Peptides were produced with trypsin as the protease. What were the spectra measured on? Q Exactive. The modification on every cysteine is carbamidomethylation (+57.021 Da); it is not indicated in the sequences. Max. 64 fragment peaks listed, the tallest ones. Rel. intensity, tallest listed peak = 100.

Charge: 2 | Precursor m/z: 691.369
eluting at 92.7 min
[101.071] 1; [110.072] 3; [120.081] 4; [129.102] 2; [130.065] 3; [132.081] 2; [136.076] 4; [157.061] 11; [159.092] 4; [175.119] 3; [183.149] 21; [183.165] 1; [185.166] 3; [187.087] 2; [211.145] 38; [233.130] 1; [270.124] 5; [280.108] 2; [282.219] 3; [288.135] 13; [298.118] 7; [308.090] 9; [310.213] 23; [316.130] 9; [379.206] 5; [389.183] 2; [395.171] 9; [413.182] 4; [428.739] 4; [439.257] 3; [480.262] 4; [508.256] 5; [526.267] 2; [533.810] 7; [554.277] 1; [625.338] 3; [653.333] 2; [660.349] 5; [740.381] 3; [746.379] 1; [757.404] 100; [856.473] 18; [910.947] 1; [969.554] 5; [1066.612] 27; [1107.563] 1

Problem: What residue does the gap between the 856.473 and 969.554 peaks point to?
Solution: Delta = 113.081; match: leucine or isoleucine (L/I) (residue mass 113.084).

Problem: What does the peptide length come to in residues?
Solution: It has 12 residues.

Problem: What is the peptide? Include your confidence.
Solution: EWPIVPGPMSLR
Conf.: 99%

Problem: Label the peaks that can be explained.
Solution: 175.119 [y1]; 660.349 [y6]; 757.404 [y7]; 379.206 [y7++]; 856.473 [y8]; 428.739 [y8++]; 969.554 [y9]; 1066.612 [y10]; 533.810 [y10++]; 316.130 [b2]; 413.182 [b3]; 526.267 [b4]; 625.338 [b5]; 740.381 [y7-NH3]; 298.118 [b2-H2O]; 395.171 [b3-H2O]; 508.256 [b4-H2O]; 288.135 [a2]; 183.149 [int. PI-CO]; 211.145 [int. PI]; 310.213 [int. PIV]; 159.092 [immonium W]

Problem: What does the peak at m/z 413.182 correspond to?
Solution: The peak at m/z 413.182 belongs to b3, i.e. the first 3 residues (EWP), charge 1+.

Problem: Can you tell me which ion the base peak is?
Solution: m/z 757.404 is y7: the last 7 residues (PGPMSLR), charge 1+.

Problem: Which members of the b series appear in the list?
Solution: b2, b3, b4 and b5.

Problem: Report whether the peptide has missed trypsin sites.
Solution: None were missed.